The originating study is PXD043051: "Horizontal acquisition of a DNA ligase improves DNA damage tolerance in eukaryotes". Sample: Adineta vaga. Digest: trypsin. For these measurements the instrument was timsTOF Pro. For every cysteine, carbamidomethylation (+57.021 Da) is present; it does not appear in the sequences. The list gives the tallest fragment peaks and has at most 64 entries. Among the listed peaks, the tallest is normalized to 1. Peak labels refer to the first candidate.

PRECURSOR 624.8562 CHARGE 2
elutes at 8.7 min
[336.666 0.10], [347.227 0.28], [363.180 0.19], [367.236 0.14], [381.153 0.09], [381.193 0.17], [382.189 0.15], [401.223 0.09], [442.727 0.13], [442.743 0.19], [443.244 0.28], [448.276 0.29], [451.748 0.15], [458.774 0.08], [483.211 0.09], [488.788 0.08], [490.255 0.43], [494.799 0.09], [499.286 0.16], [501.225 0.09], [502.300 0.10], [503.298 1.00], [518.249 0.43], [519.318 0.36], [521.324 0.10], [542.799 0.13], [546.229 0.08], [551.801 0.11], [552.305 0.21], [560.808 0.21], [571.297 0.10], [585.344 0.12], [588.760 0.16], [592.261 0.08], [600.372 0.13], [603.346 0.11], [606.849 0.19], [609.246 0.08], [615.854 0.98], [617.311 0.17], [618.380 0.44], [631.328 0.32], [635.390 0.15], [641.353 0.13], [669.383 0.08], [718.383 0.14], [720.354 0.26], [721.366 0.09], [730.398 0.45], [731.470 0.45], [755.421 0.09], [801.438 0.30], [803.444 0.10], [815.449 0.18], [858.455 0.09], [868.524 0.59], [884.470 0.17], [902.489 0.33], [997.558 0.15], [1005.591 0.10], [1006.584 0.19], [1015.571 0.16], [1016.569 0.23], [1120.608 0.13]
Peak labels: 347.227 y3, 448.276 y4, 519.318 y5, 618.380 y6, 731.470 y7, 868.524 y8, 1005.591 y9, 503.298 y9++, 1120.608 y10, 560.808 y10++, 381.193 b3, 518.249 b4, 631.328 b5, 730.398 b6, 801.438 b7, 401.223 b7++, 902.489 b8, 451.748 b8++, 1015.571 b9, 551.801 b10++, 600.372 y6-H2O, 552.305 y10-NH3++, 363.180 b3-H2O, 501.225 b4-NH3, 884.470 b8-H2O, 442.743 b8-H2O++, 997.558 b9-H2O, 499.286 b9-H2O++, 542.799 b10-H2O++, 490.255 a4, 615.854 p-H2O++
Rank 1: KDHHLVATISK
P(correct): 99%
Mods: none; Elemental formula: C55H93N17O16; Error: -0.6 ppm; Intensity explained: 68%; Order not shown by the fragments: none